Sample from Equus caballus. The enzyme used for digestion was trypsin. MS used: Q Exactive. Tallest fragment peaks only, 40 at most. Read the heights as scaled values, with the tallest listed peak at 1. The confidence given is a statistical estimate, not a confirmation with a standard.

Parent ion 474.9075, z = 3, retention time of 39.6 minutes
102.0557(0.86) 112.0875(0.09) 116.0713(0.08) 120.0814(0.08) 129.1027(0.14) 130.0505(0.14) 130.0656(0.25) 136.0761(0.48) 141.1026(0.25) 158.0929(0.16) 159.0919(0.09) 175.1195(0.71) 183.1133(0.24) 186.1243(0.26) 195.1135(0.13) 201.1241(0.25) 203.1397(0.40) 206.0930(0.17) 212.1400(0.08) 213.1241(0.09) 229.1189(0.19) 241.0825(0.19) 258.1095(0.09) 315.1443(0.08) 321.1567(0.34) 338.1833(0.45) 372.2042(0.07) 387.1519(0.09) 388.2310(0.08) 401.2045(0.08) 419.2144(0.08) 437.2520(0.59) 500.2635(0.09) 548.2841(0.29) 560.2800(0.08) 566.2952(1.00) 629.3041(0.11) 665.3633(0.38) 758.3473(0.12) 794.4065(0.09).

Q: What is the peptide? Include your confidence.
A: (cam)-KWQEEVEVYR
Certainty: 0.90

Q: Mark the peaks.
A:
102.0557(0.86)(imm E) 112.0875(0.09)(imm R-NH3) 116.0713(0.08)(none) 120.0814(0.08)(none) 129.1027(0.14)(none) 130.0505(0.14)(none) 130.0656(0.25)(none) 136.0761(0.48)(imm Y) 141.1026(0.25)(none) 158.0929(0.16)(y1-NH3) 159.0919(0.09)(imm W) 175.1195(0.71)(y1) 183.1133(0.24)(none) 186.1243(0.26)(b1) 195.1135(0.13)(none) 201.1241(0.25)(int(EV-CO)) 203.1397(0.40)(none) 206.0930(0.17)(none) 212.1400(0.08)(none) 213.1241(0.09)(none) 229.1189(0.19)(int(EV)) 241.0825(0.19)(none) 258.1095(0.09)(int(QE)) 315.1443(0.08)(int(WQ)) 321.1567(0.34)(y2-NH3) 338.1833(0.45)(y2) 372.2042(0.07)(b2) 387.1519(0.09)(int(QEE)) 388.2310(0.08)(none) 401.2045(0.08)(none) 419.2144(0.08)(none) 437.2520(0.59)(y3) 500.2635(0.09)(b3) 548.2841(0.29)(y4-H2O) 560.2800(0.08)(none) 566.2952(1.00)(y4) 629.3041(0.11)(b4) 665.3633(0.38)(y5) 758.3473(0.12)(b5) 794.4065(0.09)(y6).

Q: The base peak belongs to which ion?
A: m/z 566.2952 represents y4, namely the last 4 residues (EVYR), charge 1+.

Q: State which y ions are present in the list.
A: y1, y2, y3, y4, y5 and y6.

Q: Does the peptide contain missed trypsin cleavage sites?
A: Yes: after K1 (1 in all).